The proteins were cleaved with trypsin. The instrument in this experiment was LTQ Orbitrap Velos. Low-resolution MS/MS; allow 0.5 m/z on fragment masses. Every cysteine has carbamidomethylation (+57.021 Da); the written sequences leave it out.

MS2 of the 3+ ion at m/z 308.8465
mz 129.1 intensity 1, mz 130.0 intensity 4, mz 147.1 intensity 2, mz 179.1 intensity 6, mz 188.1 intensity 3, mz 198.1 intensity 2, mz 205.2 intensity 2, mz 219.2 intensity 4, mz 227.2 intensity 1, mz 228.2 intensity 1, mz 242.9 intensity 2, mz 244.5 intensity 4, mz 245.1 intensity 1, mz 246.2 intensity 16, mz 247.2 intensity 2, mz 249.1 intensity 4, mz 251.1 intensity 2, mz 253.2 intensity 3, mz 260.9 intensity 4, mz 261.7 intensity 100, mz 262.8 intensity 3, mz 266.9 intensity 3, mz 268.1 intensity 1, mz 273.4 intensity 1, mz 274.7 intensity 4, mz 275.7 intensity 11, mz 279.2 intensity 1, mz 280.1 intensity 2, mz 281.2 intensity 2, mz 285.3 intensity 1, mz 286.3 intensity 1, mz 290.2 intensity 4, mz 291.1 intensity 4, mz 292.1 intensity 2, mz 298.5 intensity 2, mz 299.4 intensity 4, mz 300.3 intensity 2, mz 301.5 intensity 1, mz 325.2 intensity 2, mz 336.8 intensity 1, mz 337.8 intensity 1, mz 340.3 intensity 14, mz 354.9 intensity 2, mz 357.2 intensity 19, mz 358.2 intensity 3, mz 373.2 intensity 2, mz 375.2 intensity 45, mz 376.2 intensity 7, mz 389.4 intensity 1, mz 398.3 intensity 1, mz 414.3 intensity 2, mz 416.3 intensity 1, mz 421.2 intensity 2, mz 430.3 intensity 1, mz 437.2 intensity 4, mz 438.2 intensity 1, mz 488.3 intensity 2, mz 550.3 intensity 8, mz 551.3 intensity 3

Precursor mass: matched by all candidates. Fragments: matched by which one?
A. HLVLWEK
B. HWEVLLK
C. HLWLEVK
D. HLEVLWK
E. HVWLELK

Answer: C (HLWLEVK).

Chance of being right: 0.99
What each peak is: [(246.2, "y(2)"), (251.1, "b(2)"), (275.7, "b(4) 2+"), (340.3, "b(5) 2+"), (357.2, "y(3)-H2O"), (375.2, "y(3)"), (376.2, "y(3) isotope"), (437.2, "b(3)"), (438.2, "b(3) isotope"), (488.3, "y(4)"), (550.3, "b(4)"), (551.3, "b(4) isotope")]